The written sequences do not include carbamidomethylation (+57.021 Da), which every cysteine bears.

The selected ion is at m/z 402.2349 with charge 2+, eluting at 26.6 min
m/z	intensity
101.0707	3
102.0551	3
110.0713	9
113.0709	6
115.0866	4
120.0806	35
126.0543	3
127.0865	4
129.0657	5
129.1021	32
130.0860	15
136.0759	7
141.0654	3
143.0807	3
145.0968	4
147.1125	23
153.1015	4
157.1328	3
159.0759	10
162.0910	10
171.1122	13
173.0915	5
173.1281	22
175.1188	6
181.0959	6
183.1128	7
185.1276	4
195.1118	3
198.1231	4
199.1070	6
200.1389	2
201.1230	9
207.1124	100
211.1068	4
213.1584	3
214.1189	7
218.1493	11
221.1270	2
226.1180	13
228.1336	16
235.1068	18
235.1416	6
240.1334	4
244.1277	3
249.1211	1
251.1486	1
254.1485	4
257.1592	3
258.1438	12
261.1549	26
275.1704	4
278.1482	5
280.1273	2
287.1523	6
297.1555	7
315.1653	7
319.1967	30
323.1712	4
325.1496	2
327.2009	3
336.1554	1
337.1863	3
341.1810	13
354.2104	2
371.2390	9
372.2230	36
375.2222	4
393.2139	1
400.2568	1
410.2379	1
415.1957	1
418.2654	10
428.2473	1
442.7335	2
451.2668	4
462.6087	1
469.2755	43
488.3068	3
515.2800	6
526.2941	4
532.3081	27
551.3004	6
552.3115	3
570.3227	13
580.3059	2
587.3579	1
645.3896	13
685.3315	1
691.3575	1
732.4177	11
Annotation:
- 129.1021: y1-H2O
- 130.0860: y1-NH3
- 141.0654: b2-H2O
- 147.1125: y1
- 159.0759: b2
- 200.1389: y2-H2O
- 201.1230: y2-NH3
- 218.1493: y2
- 254.1485: b3-H2O
- 258.1438: y5-NH3^2
- 297.1555: SLN-H2O internal
- 315.1653: SLN internal
- 319.1967: y3
- 327.2009: LNV internal
- 400.2568: y4-H2O
- 418.2654: y4
- 428.2473: LNVT internal
- 515.2800: y5-NH3
- 532.3081: y5
- 645.3896: y6
- 732.4177: y7
Possible sequences:
1. ASLNVTAK (secure)
PTMs: none
Theoretical neutral mass: 802.4549 Da
Backbone bonds with an ion: 7 of 7
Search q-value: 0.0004
Another precursor seems to contribute: SFTPPQK (2+, m/z 402.72): b2 235.1068, y2 275.1704, b3 336.1554, y3 372.2230, y4 469.2755, y5 570.3227

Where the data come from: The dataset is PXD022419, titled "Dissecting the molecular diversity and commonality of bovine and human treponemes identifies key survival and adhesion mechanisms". Sample details: material: cell pellet. Proteins were proteolysed with trypsin. Instrument of acquisition: Q Exactive.